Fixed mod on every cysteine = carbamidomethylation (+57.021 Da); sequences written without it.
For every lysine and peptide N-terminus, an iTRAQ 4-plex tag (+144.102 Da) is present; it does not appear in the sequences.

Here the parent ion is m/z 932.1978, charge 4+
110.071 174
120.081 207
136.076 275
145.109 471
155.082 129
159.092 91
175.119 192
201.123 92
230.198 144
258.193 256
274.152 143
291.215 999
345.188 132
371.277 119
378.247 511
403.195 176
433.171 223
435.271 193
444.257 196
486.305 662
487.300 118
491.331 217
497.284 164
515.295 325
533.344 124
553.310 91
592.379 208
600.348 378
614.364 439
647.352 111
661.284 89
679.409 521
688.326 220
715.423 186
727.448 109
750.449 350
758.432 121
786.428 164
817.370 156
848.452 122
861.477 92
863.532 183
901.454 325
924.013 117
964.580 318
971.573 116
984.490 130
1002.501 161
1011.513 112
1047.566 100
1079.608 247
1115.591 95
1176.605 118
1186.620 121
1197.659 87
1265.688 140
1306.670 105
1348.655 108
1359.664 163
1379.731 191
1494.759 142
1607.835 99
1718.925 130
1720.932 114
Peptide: SPSVVISDDEPGYDLDLFCIPNHYAEDLEK, 90%
Modifications: only the fixed ones
Molecular formula: C160[13C]6H249N37[15N]2O56S
Matched intensity: 31%
Taxon: Mus musculus
Order not shown by the fragments: S1-V4, S7-I20, P21-H23, A25-D27, L28-E29
Matched peaks: 110.071: imm(H); 120.081: imm(F); 136.076: imm(Y); 145.109: whole tag; 291.215: y1; 433.171: internal PGYD; 487.300: a4; 497.284: b4-H2O; 515.295: b4; 533.344: y3; 614.364: b5; 661.284: internal PGYDLD; 727.448: b6; 848.452: y6; 1011.513: y7; 1359.664: y10

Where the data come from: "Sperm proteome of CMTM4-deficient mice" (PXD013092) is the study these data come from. In terms of species, the sample is from Mus musculus. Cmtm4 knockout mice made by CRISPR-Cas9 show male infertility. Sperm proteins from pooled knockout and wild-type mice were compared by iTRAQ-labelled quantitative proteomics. Experimental condition: material: sperm; itraq mix: Cmtm4 knockout and wild type. Enzyme used for proteolysis: trypsin. Acquired on Q Exactive.